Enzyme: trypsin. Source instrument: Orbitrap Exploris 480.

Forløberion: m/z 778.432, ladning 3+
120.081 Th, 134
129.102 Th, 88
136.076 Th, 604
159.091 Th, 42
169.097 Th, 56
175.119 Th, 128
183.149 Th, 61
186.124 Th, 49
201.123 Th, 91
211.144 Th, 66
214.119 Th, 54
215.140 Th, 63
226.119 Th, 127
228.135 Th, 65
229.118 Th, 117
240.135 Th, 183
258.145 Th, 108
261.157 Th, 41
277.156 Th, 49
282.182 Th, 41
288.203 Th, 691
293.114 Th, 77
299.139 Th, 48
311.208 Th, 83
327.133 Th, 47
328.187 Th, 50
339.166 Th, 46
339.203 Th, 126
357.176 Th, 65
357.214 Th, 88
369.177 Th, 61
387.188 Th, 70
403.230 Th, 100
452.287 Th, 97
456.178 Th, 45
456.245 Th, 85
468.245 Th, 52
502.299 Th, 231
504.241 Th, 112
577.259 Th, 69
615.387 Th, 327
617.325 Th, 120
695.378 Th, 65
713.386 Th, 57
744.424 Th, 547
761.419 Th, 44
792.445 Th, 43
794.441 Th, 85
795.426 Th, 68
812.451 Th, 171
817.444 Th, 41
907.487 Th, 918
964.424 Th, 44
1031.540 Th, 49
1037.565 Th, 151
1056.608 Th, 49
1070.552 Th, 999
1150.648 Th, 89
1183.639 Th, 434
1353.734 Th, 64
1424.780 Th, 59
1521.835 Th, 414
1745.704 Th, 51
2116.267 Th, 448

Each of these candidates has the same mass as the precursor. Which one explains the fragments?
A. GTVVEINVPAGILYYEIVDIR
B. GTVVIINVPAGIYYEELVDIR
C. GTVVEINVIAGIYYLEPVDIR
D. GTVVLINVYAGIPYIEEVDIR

A
Matches among the b and y ions: 19 for A, 8 for B, 10 for C and 6 for D.

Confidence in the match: 99%
Peak annotations:
* 175.119 = y1
* 288.203 = y2
* 403.230 = y3
* 502.299 = y4
* 615.387 = y5
* 744.424 = y6
* 907.487 = y7
* 1070.552 = y8
* 1183.639 = y9
* 1353.734 = y11
* 1424.780 = y12
* 1521.835 = y13
* 761.419 = y13^2
* 258.145 = b3
* 357.214 = b4
* 713.386 = b7
* 812.451 = b8
* 1037.565 = b11
* 1150.648 = b12
* 240.135 = b3-H2O
* 339.203 = b4-H2O
* 468.245 = b5-H2O
* 695.378 = b7-H2O
* 794.441 = b8-H2O
* 795.426 = b8-NH3
* 169.097 = PA internal
* 186.124 = NV-CO internal
* 201.123 = TV internal
* 214.119 = NV internal
* 226.119 = PAG internal
* 228.135 = IN internal
* 229.118 = VE internal
* 277.156 = LY internal
* 293.114 = YE internal
* 299.139 = YY-CO internal
* 327.133 = YY internal
* 328.187 = VVE internal
* 339.166 = EIN-H2O internal
* 357.176 = EIN internal
* 452.287 = PAGIL internal
* 456.178 = YYE internal
* 456.245 = VEIN internal
* 136.076 = immonium Y